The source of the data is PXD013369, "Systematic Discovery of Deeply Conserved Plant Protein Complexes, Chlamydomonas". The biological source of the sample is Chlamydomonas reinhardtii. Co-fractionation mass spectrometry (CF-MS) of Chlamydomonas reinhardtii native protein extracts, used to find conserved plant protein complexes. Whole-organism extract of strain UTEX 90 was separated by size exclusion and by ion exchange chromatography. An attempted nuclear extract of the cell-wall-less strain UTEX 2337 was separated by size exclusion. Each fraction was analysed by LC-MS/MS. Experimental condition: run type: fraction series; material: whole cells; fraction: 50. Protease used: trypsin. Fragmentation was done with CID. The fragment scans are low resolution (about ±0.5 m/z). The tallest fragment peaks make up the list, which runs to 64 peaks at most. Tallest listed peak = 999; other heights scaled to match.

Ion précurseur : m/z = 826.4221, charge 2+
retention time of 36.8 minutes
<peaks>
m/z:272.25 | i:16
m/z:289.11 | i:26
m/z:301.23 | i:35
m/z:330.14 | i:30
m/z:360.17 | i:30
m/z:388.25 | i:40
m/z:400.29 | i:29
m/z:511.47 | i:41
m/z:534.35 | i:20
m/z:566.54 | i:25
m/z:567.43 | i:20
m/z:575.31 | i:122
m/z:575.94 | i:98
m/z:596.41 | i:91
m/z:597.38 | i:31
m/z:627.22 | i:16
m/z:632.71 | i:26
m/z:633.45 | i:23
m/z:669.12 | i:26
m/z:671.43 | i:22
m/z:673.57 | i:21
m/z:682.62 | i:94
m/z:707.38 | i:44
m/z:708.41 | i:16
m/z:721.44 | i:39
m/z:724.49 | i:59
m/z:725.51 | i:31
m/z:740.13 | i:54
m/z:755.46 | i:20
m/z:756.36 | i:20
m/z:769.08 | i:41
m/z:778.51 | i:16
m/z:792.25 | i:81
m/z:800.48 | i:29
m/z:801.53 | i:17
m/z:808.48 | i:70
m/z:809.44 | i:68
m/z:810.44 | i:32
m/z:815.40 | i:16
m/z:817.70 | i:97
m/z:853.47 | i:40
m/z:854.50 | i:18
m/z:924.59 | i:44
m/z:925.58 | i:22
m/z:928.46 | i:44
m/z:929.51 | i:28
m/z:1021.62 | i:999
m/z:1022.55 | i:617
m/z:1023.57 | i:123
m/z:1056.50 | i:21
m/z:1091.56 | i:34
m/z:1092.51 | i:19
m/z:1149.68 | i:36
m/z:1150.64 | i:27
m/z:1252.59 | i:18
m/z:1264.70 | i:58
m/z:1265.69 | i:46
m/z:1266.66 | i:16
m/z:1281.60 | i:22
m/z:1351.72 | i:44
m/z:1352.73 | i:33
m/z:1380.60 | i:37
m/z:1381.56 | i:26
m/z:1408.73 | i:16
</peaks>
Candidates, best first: {"(ac)-MDVDKPAEQPVVGPK": "firm, 99%"}
Modifications: acetylation on the N-terminus
Calculated mass: 1650.8287 Da
Precursor error: +0.6 ppm
Matched intensity: 73%
Cleavages seen: 12 of 14
From protein: Suppressor of forked domain-containing protein (CHLRE_16g670300v5, A0A2K3CUA0)
Species: Chlamydomonas reinhardtii
Interpreted peaks:
<peaks>
m/z:272.25 | i:16 | ann:n/a
m/z:289.11 | i:26 | ann:b2
m/z:301.23 | i:35 | ann:y3
m/z:330.14 | i:30 | ann:n/a
m/z:360.17 | i:30 | ann:a3
m/z:388.25 | i:40 | ann:b3
m/z:400.29 | i:29 | ann:y4
m/z:511.47 | i:41 | ann:y10++
m/z:534.35 | i:20 | ann:n/a
m/z:566.54 | i:25 | ann:n/a
m/z:567.43 | i:20 | ann:n/a
m/z:575.31 | i:122 | ann:y11++
m/z:575.94 | i:98 | ann:n/a
m/z:596.41 | i:91 | ann:y6
m/z:597.38 | i:31 | ann:y6 isotope
m/z:627.22 | i:16 | ann:n/a
m/z:632.71 | i:26 | ann:n/a
m/z:633.45 | i:23 | ann:n/a
m/z:669.12 | i:26 | ann:n/a
m/z:671.43 | i:22 | ann:n/a
m/z:673.57 | i:21 | ann:n/a
m/z:682.62 | i:94 | ann:y13++
m/z:707.38 | i:44 | ann:y7-NH3
m/z:708.41 | i:16 | ann:y7-NH3 isotope
m/z:721.44 | i:39 | ann:n/a
m/z:724.49 | i:59 | ann:y7
m/z:725.51 | i:31 | ann:y7 isotope
m/z:740.13 | i:54 | ann:y14++
m/z:755.46 | i:20 | ann:n/a
m/z:756.36 | i:20 | ann:n/a
m/z:769.08 | i:41 | ann:n/a
m/z:778.51 | i:16 | ann:n/a
m/z:792.25 | i:81 | ann:n/a
m/z:800.48 | i:29 | ann:n/a
m/z:801.53 | i:17 | ann:n/a
m/z:808.48 | i:70 | ann:n/a
m/z:809.44 | i:68 | ann:n/a
m/z:810.44 | i:32 | ann:n/a
m/z:815.40 | i:16 | ann:n/a
m/z:817.70 | i:97 | ann:prec-H2O++
m/z:853.47 | i:40 | ann:y8
m/z:854.50 | i:18 | ann:y8 isotope
m/z:924.59 | i:44 | ann:y9
m/z:925.58 | i:22 | ann:y9 isotope
m/z:928.46 | i:44 | ann:b8
m/z:929.51 | i:28 | ann:b8 isotope
m/z:1021.62 | i:999 | ann:y10
m/z:1022.55 | i:617 | ann:y10 isotope
m/z:1023.57 | i:123 | ann:n/a
m/z:1056.50 | i:21 | ann:b9
m/z:1091.56 | i:34 | ann:n/a
m/z:1092.51 | i:19 | ann:n/a
m/z:1149.68 | i:36 | ann:y11
m/z:1150.64 | i:27 | ann:y11 isotope
m/z:1252.59 | i:18 | ann:b11
m/z:1264.70 | i:58 | ann:y12
m/z:1265.69 | i:46 | ann:y12 isotope
m/z:1266.66 | i:16 | ann:n/a
m/z:1281.60 | i:22 | ann:n/a
m/z:1351.72 | i:44 | ann:b12
m/z:1352.73 | i:33 | ann:b12 isotope
m/z:1380.60 | i:37 | ann:n/a
m/z:1381.56 | i:26 | ann:n/a
m/z:1408.73 | i:16 | ann:b13
</peaks>